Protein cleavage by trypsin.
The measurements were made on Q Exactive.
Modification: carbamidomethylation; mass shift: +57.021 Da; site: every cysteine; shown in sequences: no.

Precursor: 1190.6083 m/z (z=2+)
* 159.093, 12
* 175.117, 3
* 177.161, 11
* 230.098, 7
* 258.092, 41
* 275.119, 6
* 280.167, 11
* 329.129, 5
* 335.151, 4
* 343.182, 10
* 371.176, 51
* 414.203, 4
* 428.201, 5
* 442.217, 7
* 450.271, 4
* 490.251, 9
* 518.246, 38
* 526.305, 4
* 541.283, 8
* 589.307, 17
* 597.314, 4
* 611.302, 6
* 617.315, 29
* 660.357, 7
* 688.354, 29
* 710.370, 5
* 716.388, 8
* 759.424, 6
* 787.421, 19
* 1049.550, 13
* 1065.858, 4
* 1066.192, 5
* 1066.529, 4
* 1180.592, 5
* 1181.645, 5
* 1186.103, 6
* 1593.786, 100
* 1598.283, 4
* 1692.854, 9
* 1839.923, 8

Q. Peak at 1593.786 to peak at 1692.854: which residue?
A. The difference is 99.068, which corresponds to valine (V), residue mass 99.068.

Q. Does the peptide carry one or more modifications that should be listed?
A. No modifications to list.

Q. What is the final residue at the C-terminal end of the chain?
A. Arginine, symbol R.

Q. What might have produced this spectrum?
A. VAPCIFVPSTQMPLEVYLCR, firm, 99%

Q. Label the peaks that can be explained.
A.
y13 1593.786
int. PCI 371.176
int. PC 258.092
int. PCIF 518.246
int. PCIFV 617.315
b6 688.354
b7 787.421
y8 1049.550
y14 1692.854
b5 541.283
y15 1839.923
int. PC-CO 230.098
a6 660.357
int. APCI 442.217
y4 611.302
a7 759.424
int. APC 329.129
b4 428.201
y5 710.370
y9 1180.592
int. PSTQ 414.203
y2 335.151
y1 175.117

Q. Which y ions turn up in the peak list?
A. y1, y2, y4, y5, y8, y9, y13, y14 and y15.